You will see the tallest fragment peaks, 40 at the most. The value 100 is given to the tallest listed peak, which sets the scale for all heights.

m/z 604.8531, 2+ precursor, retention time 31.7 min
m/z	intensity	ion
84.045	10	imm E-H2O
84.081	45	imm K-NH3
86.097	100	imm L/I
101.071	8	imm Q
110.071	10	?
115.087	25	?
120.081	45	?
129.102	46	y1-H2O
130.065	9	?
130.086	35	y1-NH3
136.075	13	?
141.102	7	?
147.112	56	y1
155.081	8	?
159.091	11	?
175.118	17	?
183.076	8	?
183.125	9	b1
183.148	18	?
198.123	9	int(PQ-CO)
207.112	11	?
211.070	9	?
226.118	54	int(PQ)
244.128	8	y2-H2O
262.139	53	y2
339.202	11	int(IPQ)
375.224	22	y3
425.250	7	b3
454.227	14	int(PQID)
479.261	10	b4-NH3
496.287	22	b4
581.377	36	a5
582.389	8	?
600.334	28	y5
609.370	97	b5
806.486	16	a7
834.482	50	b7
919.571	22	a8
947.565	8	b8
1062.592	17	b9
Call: [Delta:H(2)C(2)]-RIEAIPQIDK
Posterior probability: 85%
Close rivals: anything else (confidence 15%)
Modifications: an acetaldehyde adduct on the N-terminus | Calculated mass: 1207.6925 Da | Intensity explained: 80% | Neutral mass: 1207.692 Da

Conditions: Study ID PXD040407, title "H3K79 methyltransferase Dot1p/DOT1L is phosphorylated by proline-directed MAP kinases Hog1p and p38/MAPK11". Sample source (organism): Saccharomyces cerevisiae. The sample: material: purified Dot1p protein (gel band). Peptides were generated by digestion with trypsin. Instrument for these spectra: Q Exactive HF.